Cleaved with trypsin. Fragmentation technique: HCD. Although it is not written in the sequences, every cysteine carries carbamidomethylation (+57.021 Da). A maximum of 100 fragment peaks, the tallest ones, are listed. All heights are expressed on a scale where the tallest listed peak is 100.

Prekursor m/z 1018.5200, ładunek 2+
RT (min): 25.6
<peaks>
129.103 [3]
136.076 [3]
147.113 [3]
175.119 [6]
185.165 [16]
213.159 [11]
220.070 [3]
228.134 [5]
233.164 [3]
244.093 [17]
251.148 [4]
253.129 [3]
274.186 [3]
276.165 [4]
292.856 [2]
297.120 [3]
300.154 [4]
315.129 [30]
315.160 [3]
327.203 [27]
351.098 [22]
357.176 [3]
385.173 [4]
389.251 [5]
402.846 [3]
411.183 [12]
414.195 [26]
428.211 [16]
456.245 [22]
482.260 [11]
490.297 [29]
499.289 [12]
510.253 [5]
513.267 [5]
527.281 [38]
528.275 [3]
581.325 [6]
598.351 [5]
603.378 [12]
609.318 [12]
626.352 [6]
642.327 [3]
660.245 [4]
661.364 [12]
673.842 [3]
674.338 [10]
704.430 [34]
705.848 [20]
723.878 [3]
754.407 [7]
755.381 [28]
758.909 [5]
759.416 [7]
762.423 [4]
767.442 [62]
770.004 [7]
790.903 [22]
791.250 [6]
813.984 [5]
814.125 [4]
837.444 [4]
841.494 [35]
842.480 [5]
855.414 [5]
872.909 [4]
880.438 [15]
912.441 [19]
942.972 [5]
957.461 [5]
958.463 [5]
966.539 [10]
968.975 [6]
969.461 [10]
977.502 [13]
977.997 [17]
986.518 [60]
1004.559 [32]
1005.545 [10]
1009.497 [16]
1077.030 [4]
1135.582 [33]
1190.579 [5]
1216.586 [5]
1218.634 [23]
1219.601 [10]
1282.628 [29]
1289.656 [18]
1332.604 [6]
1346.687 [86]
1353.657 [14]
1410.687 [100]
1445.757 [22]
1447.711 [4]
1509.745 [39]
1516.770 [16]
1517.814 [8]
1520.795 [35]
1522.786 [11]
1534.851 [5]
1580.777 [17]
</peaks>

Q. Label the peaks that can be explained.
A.
ion	m/z
immonium Y	136.076
y1	175.119
a2	185.165
b2	213.159
LN internal	228.134
NE internal	244.093
y2	276.165
NEA-H2O internal	297.120
EAV internal	300.154
NEA internal	315.129
b3	327.203
LNE internal	357.176
y3	389.251
NEAV internal	414.195
LNEA internal	428.211
b4	456.245
y4	490.297
a5	499.289
b5-NH3	510.253
b5	527.281
a6	598.351
y5	603.378
b6-NH3	609.318
b6	626.352
y12-CH4SO++	673.842
y6	704.430
y12++	705.848
b8	754.407
y13++	755.381
y14++	790.903
b9-CH4SO	837.444
y7	841.494
y15++	855.414
y16-CH4SO++	880.438
y16++	912.441
y17++	968.975
precursor-CH4SO++	986.518
y8	1004.559
precursor-H2O++	1009.497
y9	1135.582
y10-CH4SO	1218.634
y10	1282.628
b12	1332.604
y12-CH4SO	1346.687
y11	1353.657
y12	1410.687
y13-CH4SO	1445.757
y13	1509.745
y14	1580.777

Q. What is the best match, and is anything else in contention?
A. VLNEAVGAM(ox)MYHTITLTR
Confidence: fairly confident, 95%
Lower-ranked matches: VLNEAVGAMM(ox)YHTITLTR, doubtful, 5%